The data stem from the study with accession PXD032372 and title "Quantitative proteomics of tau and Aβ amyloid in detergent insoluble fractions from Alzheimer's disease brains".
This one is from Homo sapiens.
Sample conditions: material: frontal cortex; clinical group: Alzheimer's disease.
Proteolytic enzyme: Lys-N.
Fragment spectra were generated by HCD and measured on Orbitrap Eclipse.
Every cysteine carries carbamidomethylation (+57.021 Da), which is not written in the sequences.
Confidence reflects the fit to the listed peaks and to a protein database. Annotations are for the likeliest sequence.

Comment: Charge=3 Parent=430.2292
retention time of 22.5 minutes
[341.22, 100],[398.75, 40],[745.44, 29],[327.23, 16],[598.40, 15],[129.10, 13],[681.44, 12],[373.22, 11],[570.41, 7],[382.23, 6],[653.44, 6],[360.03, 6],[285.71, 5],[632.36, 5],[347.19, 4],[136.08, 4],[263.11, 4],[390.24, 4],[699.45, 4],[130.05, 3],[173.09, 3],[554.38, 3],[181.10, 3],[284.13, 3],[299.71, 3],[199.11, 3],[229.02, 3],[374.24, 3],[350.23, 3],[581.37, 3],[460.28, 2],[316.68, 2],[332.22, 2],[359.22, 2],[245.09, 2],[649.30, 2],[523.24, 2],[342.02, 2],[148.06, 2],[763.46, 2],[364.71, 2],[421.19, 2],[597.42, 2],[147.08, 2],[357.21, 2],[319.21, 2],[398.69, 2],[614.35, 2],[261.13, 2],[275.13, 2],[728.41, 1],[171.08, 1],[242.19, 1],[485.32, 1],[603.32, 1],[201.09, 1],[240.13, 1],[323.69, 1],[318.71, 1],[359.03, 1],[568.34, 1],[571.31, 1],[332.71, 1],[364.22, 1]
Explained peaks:
mz,ion
148.06,y1+ +E
347.19,y3+ +KA
460.28,y4+ +L
357.21,b3+ +KEV
571.31,b10++
130.05,y1-H2O+
201.09,y2-H2O+
240.13,b2-H2O+
Proposed peptide: KEVQTNELKAE
Probability correct: 0.90
Other contenders: nothing close
Mods: none
Matched intensity: 5%
Bonds covered: 4 of 10
Taxon: Homo sapiens
Residues whose order the peaks leave open: K1-V3, Q4-E7, K9-A10